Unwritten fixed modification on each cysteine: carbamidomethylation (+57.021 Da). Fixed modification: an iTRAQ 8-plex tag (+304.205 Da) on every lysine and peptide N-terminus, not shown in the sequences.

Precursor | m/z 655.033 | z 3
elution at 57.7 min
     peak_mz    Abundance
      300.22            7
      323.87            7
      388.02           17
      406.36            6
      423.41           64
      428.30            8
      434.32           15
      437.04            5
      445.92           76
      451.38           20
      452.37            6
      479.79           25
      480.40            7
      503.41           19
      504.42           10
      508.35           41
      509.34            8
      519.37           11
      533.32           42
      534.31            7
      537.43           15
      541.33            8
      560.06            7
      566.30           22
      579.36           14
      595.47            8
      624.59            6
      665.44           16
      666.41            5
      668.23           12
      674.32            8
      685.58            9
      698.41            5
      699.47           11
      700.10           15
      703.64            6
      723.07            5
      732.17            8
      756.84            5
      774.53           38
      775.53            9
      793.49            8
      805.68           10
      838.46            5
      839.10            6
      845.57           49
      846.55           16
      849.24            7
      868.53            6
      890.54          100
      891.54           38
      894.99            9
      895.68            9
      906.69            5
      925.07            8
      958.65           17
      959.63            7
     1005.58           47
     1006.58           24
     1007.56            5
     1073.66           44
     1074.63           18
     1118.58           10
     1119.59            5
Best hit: EVLQALDPQVDYLR
Est. probability: 0.99
Modified residues: only the fixed ones
Theoretical neutral mass: 1962.0729 Da
Bond coverage: 12 of 13
From protein: Microtubule-actin cross-linking factor 1 (Macf1, D3ZHV2)
Position in protein: 2995-3008
Measured neutral mass: 1962.077 Da
Explained peaks:
890.54 y7
445.92 y7^2
423.41 b5^2
845.57 b5
1005.58 y8
1073.66 b7
533.32 b2
891.54 y7 isotope
774.53 b4
1006.58 y8 isotope
566.30 y4
451.38 y3
503.41 y8^2
1074.63 b7 isotope
958.65 b6
846.55 b5 isotope
665.44 y5
434.32 b1
537.43 b7^2
699.47 b10^2
1118.58 y9
775.53 b4 isotope
894.99 b13^2
595.47 y10^2
793.49 y6
560.06 y9^2
959.63 b6 isotope
534.31 b2 isotope
452.37 y3 isotope
406.36 a1
1119.59 y9 isotope
838.46 b12^2
666.41 y5 isotope

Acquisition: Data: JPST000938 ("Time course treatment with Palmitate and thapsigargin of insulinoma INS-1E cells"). Sampled organism(s): Rattus rattus. The sample: material: INS-1E insulinoma cells; strain: INS-1E. Digestion of the proteins employed trypsin. Spectra were acquired by CID fragmentation; the instrument was LTQ Orbitrap Velos. Low-resolution MS/MS; allow 0.5 m/z on fragment masses.